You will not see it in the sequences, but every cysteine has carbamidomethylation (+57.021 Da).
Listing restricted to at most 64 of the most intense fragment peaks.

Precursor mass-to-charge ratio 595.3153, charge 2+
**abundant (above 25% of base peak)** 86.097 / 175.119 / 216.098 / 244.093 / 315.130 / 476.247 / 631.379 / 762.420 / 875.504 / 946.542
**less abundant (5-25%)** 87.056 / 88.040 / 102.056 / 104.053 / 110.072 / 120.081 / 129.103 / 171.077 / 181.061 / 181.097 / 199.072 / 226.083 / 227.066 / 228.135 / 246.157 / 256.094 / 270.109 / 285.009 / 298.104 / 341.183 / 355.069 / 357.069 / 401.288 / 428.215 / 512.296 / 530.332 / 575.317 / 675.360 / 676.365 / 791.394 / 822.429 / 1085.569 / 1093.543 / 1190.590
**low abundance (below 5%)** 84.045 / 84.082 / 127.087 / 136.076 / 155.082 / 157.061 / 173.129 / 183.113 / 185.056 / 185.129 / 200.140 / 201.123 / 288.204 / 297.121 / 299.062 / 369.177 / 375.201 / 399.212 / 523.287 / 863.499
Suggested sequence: NEALMTEILR
Estimated probability: 0.99
Runners-up: n/a
PTMs: none | Chemical formula: C50H88N14O17S | Theoretical neutral mass: 1188.6173 Da | Precursor error: -1.0 ppm | Intensity explained: 67% | Backbone bonds with an ion: 8 of 9 | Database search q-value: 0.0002 | From protein: UDP-glucose 4-epimerase (galE, A0A7H8UJB7) | Protein positions: 61-70 | Measured neutral mass: 1188.616 Da
Fragment ions: 946.542 -> y(8), 762.420 -> y(6), 875.504 -> y(7), 244.093 -> b(2), 315.130 -> b(3), 631.379 -> y(5), 86.097 -> imm(L/I), 216.098 -> a(2), 175.119 -> y(1), 226.083 -> b(2)-H2O, 102.056 -> imm(E), 104.053 -> imm(M), 530.332 -> y(4), 298.104 -> b(3)-NH3, 87.056 -> a(1), 401.288 -> y(3), 428.215 -> b(4), 227.066 -> b(2)-NH3, 84.045 -> imm(E-H2O), 288.204 -> y(2), 297.121 -> b(3)-H2O, 185.129 -> int(AL)

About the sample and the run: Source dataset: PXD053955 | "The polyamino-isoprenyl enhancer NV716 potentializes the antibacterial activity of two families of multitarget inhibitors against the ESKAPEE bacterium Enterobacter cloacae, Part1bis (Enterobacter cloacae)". The sample analysed here came from Enterobacter cloacae. Conditions of this sample: strain: ATCC 23355; material: cell lysate; extract: streptavidin enrichment of click-labelled proteins. enzyme=trypsin. Measured on Q Exactive Plus. These are deconvoluted peaks, so an ion of higher charge, the precursor included, can appear at its 1+ m/z.